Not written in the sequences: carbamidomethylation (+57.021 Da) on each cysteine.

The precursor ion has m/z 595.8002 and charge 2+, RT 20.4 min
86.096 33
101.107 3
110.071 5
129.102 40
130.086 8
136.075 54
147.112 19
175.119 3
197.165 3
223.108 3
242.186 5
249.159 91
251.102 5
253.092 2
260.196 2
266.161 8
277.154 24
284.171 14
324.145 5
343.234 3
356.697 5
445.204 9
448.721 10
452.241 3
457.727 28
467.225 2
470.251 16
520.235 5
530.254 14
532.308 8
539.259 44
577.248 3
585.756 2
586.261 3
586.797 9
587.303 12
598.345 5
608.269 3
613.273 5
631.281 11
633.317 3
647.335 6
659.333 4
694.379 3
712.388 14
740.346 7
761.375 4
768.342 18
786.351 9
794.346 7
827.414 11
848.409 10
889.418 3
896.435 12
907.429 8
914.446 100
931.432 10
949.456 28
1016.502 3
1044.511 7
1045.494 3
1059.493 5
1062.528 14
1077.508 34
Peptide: IYSDNKWHK - 0.99
Calculated monoisotopic mass: 1189.5880 Da; Precursor error: -1.8 ppm; Intensity explained: 77%; Bonds covered: 8 of 8; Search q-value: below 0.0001
Identified fragments: L/I immonium 86.096, K immonium 101.107, H immonium 110.071, y1-H2O 129.102, y1-NH3 130.086, Y immonium 136.075, y1 147.112, internal YS-CO 223.108, a2 249.159, internal YS 251.102, y2-H2O 266.161, b2 277.154, y2 284.171, internal WH 324.145, y5^2+ 356.697, internal SDNK 445.204, y7-H2O^2+ 448.721, y3-H2O 452.241, y7^2+ 457.727, y3 470.251, y8-H2O^2+ 530.254, y8^2+ 539.259, p-H2O^2+ 586.797, p-H2O^2+ 13C 587.303, y4 598.345, y5 712.388, y6 827.414, b7-H2O 889.418, y7-H2O 896.435, b7 907.429, y7 914.446, y8-H2O 1059.493, y8 1077.508

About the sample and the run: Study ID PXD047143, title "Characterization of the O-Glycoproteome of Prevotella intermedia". The sample was obtained from Prevotella intermedia ATCC 25611 = DSM 20706. enzyme=trypsin. Instrument for these spectra: Orbitrap Fusion Lumos.